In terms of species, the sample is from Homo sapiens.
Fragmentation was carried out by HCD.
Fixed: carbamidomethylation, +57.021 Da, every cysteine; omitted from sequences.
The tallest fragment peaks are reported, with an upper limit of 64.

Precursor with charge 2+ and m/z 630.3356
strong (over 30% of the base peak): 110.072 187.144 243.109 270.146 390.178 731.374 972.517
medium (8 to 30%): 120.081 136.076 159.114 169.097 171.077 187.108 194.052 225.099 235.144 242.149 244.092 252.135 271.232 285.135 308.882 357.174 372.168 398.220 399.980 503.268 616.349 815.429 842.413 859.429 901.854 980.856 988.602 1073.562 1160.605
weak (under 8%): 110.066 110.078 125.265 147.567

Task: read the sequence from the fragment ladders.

The neutral mass is 1258.657 Da for the 2+ precursor at m/z 630.3356.

y ladder, starting at 19.018 for water plus a proton, read from the C-terminus:
y2 243.109: +224.091 = maybe H + S; order not shown
y3 390.178: +147.069 = F
y4 503.268: +113.090 = L/I
y5 616.349: +113.081 = L/I
y6 731.374: +115.025 = D
y7 859.429: +128.055 = Q
y8 972.517: +113.088 = L/I
y9 1073.562: +101.045 = T
y10 1160.605: +87.043 = S
MH+ - last y ion: 99.06 = V

Reading, N- to C-terminus: VSTLQDLLF<gap 224.091> (unresolved stretches are given as masses). Any L could be I.

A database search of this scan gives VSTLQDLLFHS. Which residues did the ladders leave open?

The gap of 224.091 is HS, calculated 224.091.
Whole peptide: calculated 1258.656 Da, measured 1258.657.

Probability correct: 99%
Peak identities: imm(H) (110.072) | imm(F) (120.081) | a2 (159.114) | b2-H2O (169.097) | b2 (187.108) | y2-H2O (225.099) | LQ internal (242.149) | y2 (243.109) | QD internal (244.092) | b3-H2O (270.146) | FH internal (285.135) | y3-H2O (372.168) | y3 (390.178) | LFH internal (398.220) | y4 (503.268) | y5 (616.349) | y6 (731.374) | y7-NH3 (842.413) | y7 (859.429) | y8 (972.517) | y9 (1073.562) | y10 (1160.605)